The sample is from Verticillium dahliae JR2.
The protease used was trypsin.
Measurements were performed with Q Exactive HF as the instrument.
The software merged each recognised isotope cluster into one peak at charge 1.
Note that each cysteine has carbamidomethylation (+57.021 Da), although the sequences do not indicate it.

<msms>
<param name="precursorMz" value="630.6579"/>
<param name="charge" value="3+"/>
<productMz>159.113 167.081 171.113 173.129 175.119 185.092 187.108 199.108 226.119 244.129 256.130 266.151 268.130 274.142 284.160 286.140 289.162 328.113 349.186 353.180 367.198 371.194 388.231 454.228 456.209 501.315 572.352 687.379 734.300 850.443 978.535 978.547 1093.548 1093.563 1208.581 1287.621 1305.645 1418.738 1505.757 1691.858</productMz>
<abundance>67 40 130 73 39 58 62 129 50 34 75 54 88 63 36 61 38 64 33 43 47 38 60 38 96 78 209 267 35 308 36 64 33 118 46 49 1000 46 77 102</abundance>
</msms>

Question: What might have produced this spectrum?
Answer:
  TPSVSIPDDKYDALVNR (very strong)

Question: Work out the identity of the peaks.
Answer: 159.11: internal SV-CO, 167.08: internal PS-H2O, 171.11: a2, 175.12: y1, 185.09: internal PS, 187.11: internal SV, 199.11: b2, 244.13: internal DK, 256.13: internal SVS-H2O, 266.15: internal PSV-H2O, 268.13: b3-H2O, 274.14: internal SVS, 284.16: internal PSV, 286.14: b3, 289.16: y2, 328.11: internal PDD, 367.20: b4-H2O, 371.19: internal PSVS, 388.23: y3, 454.23: b5-H2O, 456.21: internal PDDK, 501.32: y4, 572.35: y5, 687.38: y6, 734.30: internal PDDKYD, 850.44: y7, 978.54: y8, 1093.56: y9, 1305.65: y11, 1418.74: y12, 1505.76: y13, 1691.86: y15